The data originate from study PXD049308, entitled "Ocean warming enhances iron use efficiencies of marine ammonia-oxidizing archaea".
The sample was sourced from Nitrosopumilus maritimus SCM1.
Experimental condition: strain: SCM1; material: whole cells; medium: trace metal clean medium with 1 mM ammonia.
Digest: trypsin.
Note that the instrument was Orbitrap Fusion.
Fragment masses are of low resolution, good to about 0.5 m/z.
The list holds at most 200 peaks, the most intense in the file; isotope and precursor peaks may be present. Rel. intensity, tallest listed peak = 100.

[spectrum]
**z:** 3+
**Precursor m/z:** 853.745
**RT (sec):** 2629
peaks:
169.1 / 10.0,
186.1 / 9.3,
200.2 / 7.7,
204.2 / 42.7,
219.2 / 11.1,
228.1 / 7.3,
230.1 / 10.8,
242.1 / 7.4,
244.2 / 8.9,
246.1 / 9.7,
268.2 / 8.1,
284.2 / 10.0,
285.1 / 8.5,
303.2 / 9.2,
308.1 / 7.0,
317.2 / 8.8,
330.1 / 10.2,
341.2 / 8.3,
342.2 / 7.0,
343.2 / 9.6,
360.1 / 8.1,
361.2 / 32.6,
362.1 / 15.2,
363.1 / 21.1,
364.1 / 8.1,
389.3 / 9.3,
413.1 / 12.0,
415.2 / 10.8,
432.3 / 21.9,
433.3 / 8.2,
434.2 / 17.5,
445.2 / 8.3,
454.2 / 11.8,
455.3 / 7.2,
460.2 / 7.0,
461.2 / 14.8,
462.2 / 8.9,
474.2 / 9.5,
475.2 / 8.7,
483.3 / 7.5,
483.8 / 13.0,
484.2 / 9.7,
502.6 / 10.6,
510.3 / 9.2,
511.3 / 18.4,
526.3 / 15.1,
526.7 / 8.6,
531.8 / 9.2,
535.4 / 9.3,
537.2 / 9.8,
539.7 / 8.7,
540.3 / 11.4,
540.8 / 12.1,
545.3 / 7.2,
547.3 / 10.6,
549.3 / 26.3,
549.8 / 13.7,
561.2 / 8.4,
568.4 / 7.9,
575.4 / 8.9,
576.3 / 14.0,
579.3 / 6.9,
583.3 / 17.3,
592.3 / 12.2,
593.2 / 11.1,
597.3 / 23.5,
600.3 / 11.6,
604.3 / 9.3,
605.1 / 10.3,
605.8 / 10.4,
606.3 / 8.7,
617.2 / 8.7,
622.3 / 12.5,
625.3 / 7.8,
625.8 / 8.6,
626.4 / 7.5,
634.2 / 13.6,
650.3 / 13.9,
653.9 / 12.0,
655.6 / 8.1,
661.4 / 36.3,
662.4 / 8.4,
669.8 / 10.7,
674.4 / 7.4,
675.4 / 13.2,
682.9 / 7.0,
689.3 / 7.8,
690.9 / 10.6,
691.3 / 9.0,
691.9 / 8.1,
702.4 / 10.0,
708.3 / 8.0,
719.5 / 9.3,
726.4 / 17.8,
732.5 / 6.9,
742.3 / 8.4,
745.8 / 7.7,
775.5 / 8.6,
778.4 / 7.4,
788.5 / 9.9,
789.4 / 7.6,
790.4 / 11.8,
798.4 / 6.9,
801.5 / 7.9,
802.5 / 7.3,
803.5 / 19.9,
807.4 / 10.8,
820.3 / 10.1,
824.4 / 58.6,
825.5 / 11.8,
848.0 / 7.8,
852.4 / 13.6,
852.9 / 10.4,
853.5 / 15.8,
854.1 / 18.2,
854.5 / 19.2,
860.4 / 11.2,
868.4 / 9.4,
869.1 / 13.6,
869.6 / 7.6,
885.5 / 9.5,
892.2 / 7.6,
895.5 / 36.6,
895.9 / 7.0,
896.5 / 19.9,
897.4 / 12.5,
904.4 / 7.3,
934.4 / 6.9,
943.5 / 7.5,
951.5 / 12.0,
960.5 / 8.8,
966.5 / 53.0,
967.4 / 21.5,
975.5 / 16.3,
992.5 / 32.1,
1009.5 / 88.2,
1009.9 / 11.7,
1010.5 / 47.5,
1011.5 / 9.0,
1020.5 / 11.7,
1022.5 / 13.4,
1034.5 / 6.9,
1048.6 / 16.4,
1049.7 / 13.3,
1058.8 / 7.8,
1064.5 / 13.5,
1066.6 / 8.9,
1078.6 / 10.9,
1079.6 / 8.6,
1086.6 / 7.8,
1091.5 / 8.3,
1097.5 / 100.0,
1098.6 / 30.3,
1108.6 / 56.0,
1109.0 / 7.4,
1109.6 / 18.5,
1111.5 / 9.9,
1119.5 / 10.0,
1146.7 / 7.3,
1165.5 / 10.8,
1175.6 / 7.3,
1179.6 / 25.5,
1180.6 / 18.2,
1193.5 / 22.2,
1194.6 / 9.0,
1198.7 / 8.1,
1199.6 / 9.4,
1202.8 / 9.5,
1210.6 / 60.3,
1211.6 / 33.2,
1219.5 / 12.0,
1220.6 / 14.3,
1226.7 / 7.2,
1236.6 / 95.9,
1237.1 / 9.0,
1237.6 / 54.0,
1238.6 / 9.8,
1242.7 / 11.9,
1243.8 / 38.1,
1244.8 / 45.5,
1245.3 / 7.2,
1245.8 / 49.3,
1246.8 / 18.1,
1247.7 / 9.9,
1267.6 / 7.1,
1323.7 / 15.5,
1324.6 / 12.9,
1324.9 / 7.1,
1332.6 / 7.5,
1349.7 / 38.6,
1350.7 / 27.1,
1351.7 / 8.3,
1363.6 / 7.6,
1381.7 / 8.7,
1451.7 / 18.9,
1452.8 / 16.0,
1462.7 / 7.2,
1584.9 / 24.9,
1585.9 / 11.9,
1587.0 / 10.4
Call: GHLDNLSDNMLLGAVNAYNDEVGK
Match confidence: almost certain
Alternatives: none close
Modifications: none
Monoisotopic mass: 2558.2071 Da
Intensity explained: 39%
Cleavages seen: 16 of 23
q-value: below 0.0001
Protein's organism: Nitrosopumilus maritimus
Observed mass: 2558.213 Da
Ions assigned: 204.2 is y2 | 303.2 is y3 | 308.1 is b3 | 432.3 is y4 | 433.3 is y4+i | 483.8 is b9^2 | 537.2 is b5 | 547.3 is y5 | 549.3 is b10^2 | 605.8 is b11^2 | 661.4 is y6 | 675.4 is y13^2 | 690.9 is b13^2 | 726.4 is b14^2 | 807.4 is y7-NH3 | 824.4 is y7 | 825.5 is y7+i | 868.4 is b17^2 | 895.5 is y8 | 966.5 is b9 | 967.4 is b9+i | 992.5 is y9-NH3 | 1009.5 is y9 | 1064.5 is b20^2 | 1091.5 is y10-NH3 | 1097.5 is b10 | 1098.6 is b10+i | 1108.6 is y10 | 1179.6 is y11 | 1180.6 is y11+i | 1193.5 is b11-NH3 | 1194.6 is b11-NH3+i | 1210.6 is b11 | 1211.6 is b11+i | 1236.6 is y12 | 1323.7 is b12 | 1324.6 is b12+i | 1332.6 is y13-NH3 | 1349.7 is y13 | 1350.7 is y13+i | 1363.6 is b13-NH3 | 1451.7 is b14 | 1452.8 is b14+i | 1462.7 is y14